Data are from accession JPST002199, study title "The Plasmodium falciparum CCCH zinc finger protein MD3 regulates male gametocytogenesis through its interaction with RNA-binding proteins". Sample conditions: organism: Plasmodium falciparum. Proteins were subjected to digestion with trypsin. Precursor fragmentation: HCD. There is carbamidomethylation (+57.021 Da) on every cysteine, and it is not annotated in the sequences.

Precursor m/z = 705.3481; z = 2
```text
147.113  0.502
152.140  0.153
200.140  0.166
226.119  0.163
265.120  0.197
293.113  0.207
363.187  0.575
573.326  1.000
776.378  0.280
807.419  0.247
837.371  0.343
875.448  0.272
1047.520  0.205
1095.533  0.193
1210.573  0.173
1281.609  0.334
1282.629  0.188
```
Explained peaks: 147.113 -> y1 | 200.140 -> b2 | 363.187 -> y3 | 573.326 -> y5 | 807.419 -> y7 | 837.371 -> b8 | 1047.520 -> b10 | 1095.533 -> y10 | 1210.573 -> y11 | 1281.609 -> y12
Candidate peptides:
  KADNSSSFPLSEK (near certain, 99%)
Mods: none | Chemical formula: C60H96N16O23 | Precursor error: -1.3 ppm | Matched intensity: 72% | Backbone bonds with an ion: 7 of 12 | Order not shown by the fragments: N4-S6, S7-F8, P9-L10, S11-E12